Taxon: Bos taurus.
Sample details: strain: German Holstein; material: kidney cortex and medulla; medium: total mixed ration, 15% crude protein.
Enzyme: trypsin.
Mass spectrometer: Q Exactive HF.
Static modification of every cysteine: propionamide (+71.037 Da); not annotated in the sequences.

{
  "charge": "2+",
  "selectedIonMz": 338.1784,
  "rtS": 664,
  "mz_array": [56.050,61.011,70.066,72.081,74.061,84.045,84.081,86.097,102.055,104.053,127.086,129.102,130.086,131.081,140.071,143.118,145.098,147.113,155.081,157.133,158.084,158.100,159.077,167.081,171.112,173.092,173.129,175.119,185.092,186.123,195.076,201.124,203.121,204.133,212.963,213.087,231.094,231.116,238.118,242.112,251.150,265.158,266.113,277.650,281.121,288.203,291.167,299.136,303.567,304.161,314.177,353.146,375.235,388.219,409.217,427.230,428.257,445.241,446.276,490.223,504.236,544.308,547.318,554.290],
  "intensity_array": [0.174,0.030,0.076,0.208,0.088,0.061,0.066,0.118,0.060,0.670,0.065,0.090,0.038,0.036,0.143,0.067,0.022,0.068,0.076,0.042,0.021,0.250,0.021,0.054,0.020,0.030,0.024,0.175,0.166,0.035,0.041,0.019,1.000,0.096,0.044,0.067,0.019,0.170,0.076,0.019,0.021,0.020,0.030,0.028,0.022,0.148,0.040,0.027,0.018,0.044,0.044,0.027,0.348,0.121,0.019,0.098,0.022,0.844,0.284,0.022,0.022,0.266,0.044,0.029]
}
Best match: MVGPSGK (confident, 99%)
Mods: none | Chemical formula: C28H50N8O9S | Calculated mass: 674.3421 Da | Mass error: +0.1 ppm | Cleavages seen: 6 of 6 | Organism: Bos taurus | Observed mass: 674.342 Da
Fragment ions: y1+ (147.113) | y2+ (204.133) | y3+ (291.167) | y4+ (388.219) | y5+ (445.241) | y6+ (544.308) | b2+ (231.116) | y1-H2O+ (129.102) | y1-NH3+ (130.086) | y2-H2O+ (186.123) | y5-H2O+ (427.230) | a2+ (203.121) | int GP-CO (127.086) | int GP (155.081) | int PS-H2O (167.081) | int PS (185.092) | int GPS (242.112) | int GPSG (299.136) | imm(P) (70.066) | imm(V) (72.081) | imm(K-NH3) (84.081) | imm(M) (104.053)